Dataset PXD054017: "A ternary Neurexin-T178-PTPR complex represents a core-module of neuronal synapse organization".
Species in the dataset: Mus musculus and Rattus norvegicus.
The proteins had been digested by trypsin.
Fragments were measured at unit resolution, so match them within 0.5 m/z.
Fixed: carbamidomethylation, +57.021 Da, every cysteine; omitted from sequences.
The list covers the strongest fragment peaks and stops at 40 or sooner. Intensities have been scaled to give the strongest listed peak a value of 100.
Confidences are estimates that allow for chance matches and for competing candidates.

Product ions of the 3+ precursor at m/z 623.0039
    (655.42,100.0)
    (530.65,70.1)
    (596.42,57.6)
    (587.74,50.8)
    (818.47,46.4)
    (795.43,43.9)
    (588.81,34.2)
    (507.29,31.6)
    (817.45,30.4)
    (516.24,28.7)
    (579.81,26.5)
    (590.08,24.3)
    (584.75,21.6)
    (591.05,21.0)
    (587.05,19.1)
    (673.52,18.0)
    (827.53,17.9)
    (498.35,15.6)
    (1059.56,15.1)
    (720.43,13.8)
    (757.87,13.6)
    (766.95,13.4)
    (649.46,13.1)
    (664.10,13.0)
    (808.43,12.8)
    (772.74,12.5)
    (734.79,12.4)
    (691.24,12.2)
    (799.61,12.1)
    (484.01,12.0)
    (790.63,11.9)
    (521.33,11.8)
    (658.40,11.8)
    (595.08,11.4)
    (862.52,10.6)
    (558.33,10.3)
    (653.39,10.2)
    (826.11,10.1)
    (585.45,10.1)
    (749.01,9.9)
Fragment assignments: 558.33 = y5; 655.42 = y6; 818.47 = y7; 691.24 = b6
Shortlist: {"NTTFNIVGTTYPINLAK": "highly likely, 90%"}
Mods: none
Chemical formula: C85H135N21O26
Error: +0.6 ppm
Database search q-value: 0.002
Source protein: Gamma-aminobutyric acid receptor subunit alpha-3 (Gabra3, P26049)
Protein's organism: Mus musculus
Precursor neutral mass: 1865.990 Da
Residues whose order the peaks leave open: N1-I6, V7-T10, I13-K17